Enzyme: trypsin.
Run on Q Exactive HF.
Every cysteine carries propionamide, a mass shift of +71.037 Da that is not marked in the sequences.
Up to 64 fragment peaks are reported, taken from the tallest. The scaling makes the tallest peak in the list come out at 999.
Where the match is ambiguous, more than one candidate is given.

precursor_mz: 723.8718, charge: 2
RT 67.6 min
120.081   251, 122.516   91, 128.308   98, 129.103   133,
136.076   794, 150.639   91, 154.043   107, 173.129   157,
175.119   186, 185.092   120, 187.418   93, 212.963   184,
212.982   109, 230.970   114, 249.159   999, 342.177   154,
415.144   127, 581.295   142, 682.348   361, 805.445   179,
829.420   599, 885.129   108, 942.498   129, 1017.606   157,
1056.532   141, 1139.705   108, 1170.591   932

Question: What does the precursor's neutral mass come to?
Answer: 1445.729 Da, i.e. (m/z − 1.00728) × 2.

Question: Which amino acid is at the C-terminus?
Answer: Arginine [R].

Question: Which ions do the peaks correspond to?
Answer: 175.119 [y1], 581.295 [y5], 682.348 [y6], 829.420 [y7], 942.498 [y8], 1056.532 [y9], 1170.591 [y11], 249.159 [a2], 342.177 [internal IGGN], 120.081 [Imm-F], 136.076 [Imm-Y]

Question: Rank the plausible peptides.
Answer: YIGGNLFTSAFTR
Confidence: confident
Other candidates: none

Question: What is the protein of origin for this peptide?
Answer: Angiopoietin-1 receptor (TEK, Q06807), residues 193 to 205.

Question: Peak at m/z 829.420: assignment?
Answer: You are looking at y7 at m/z 829.420, which corresponds to the last 7 residues (FTSAFTR), charge 1+.

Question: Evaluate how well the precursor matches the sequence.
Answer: Calculated m/z: 723.8724; error: -0.9 ppm.

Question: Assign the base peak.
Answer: At m/z 249.159: a2, corresponding to the first 2 residues (YI), charge 1+, minus CO.